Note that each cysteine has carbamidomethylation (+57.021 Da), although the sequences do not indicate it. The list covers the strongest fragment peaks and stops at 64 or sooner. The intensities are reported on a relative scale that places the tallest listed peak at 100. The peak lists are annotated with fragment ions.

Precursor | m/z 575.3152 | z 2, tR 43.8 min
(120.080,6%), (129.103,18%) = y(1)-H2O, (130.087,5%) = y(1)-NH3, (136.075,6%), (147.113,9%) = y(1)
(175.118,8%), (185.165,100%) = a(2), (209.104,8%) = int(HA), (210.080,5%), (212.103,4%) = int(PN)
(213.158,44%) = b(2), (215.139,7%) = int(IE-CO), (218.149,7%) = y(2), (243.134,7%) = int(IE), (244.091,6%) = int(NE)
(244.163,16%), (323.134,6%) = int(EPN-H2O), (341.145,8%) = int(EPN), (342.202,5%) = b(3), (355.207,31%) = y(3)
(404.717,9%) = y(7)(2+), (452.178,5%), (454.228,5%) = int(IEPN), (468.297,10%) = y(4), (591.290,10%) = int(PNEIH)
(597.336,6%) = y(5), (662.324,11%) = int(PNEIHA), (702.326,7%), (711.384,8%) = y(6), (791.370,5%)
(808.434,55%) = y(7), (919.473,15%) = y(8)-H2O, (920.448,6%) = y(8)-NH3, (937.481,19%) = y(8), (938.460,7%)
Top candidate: VIEPNEIHAK (0.99)
Monoisotopic mass: 1148.6190 Da
Intensity explained: 87%
Bond coverage: 8 of 9
From protein: Methanethiol oxidase (Selenbp1, Q8VIF7)
Measured neutral mass: 1148.616 Da
Residues whose order the peaks leave open: V1-I2

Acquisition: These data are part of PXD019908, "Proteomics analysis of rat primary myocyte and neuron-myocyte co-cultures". The biological material was derived from Rattus norvegicus. Enzymatic digestion was performed using trypsin. Analysis was carried out on Q Exactive.